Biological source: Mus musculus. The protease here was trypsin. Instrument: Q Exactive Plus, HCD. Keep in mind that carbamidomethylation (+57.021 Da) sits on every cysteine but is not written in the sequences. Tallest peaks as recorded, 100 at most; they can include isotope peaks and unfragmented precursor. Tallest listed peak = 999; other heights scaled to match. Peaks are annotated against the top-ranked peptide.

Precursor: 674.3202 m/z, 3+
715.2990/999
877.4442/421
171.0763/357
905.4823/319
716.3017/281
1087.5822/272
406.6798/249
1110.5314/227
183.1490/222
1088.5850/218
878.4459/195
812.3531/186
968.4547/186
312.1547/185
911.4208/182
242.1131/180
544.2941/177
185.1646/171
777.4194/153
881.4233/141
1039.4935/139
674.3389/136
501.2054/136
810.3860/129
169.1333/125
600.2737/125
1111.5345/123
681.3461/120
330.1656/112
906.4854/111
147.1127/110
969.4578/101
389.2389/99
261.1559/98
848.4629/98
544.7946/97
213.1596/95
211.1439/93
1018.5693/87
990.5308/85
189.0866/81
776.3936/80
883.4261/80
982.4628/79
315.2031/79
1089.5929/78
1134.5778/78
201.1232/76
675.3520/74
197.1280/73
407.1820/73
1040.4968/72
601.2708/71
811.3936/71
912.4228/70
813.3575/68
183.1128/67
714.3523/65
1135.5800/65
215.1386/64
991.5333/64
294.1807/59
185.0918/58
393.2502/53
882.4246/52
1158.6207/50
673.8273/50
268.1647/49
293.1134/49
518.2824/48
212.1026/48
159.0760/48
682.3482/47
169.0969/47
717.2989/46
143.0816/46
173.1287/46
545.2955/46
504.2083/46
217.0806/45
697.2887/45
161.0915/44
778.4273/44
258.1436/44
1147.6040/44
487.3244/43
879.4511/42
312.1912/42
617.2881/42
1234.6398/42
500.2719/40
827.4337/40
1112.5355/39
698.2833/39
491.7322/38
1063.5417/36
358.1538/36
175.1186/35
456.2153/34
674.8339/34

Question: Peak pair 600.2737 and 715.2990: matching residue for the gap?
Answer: Subtraction gives 115.0253, which matches the residue mass of aspartate (D) (115.0269).

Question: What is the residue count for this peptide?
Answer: 18 residues in total.

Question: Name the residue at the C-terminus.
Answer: Lysine, i.e. K.

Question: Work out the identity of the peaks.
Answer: 147.1127 y_1, 258.1436 y_2-H2O, 268.1647 internal-PVA, 312.1547 internal-VDP, 358.1538 b_6++, 389.2389 y_3, 406.6798 b_7++, 407.1820 b_7++ isotope, 456.2153 b_8++, 491.7322 b_9++, 500.2719 y_4-H2O, 501.2054 b_4, 518.2824 y_4, 600.2737 b_5, 681.3461 y_5, 682.3482 y_5 isotope, 697.2887 b_6-H2O, 715.2990 b_6, 716.3017 b_6 isotope, 717.2989 b_6 2nd isotope, 810.3860 y_6, 811.3936 y_6 isotope, 812.3531 b_7, 813.3575 b_7 isotope, 881.4233 y_7, 882.4246 y_7 isotope, 883.4261 a_8, 911.4208 b_8, 912.4228 b_8 isotope, 968.4547 y_8, 969.4578 y_8 isotope, 982.4628 b_9, 1039.4935 y_9, 1040.4968 y_9 isotope, 1110.5314 y_10, 1111.5345 y_10 isotope, 1112.5355 y_10 2nd isotope

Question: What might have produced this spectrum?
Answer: RNDDVDPVAASAEYELEK - confident

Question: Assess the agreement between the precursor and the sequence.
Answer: The m/z should be 674.3201 in theory, so the error is +0.1 ppm.

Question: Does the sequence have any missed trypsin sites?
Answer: Missed cleavages: 1; C-terminal to R1.